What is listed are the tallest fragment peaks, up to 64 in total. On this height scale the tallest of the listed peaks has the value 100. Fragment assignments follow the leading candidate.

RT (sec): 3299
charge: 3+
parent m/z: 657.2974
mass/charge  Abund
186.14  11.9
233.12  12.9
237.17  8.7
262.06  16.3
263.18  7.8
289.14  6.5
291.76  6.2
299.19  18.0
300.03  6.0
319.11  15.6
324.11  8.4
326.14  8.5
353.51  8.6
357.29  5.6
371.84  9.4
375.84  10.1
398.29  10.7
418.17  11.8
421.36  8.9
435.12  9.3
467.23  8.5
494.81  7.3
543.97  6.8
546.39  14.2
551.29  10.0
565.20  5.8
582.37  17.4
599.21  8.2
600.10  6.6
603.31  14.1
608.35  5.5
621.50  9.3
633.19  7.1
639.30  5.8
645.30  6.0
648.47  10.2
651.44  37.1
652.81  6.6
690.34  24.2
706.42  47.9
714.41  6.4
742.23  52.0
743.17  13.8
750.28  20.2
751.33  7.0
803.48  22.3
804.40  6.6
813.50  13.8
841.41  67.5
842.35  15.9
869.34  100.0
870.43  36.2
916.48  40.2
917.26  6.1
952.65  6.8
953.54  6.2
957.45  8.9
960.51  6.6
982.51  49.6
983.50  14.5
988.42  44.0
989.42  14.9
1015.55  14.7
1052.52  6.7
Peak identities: [(262.06, "y2"), (319.11, "y3"), (418.17, "y4"), (546.39, "y5"), (706.42, "y6"), (869.34, "y7"), (982.51, "y8"), (237.17, "b2"), (467.23, "b4"), (582.37, "b5"), (291.76, "b5^2"), (742.23, "b6"), (371.84, "b6^2"), (841.41, "b7"), (421.36, "b7^2"), (988.42, "b8"), (494.81, "b8^2"), (551.29, "b9^2"), (651.44, "precursor-18^3"), (743.17, "b6 13C"), (842.35, "b7 13C"), (870.43, "y7 13C"), (983.50, "y8 13C"), (989.42, "b8 13C")]
Possible peptides:
  HVTEDC[Carbamidomethyl]VFIYC[Carbamidomethyl]QVGDK (prob. 0.99)
Formula: C85H128N22O28S2 | Monoisotopic mass: 1968.8710 Da | Mass error: -0.3 ppm | Explained intensity: 60% | Bonds covered: 12 of 15 | Species: Mus musculus | Neutral mass: 1968.870 Da | Stretches of unproven order: H1-V2, T3-E4, D15-K16

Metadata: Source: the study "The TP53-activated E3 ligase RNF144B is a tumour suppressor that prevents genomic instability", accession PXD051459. Taxon: Mus musculus. Proteins were proteolysed with trypsin. Acquired on Orbitrap Eclipse with HCD. Fragment masses are of low resolution, good to about 0.5 m/z.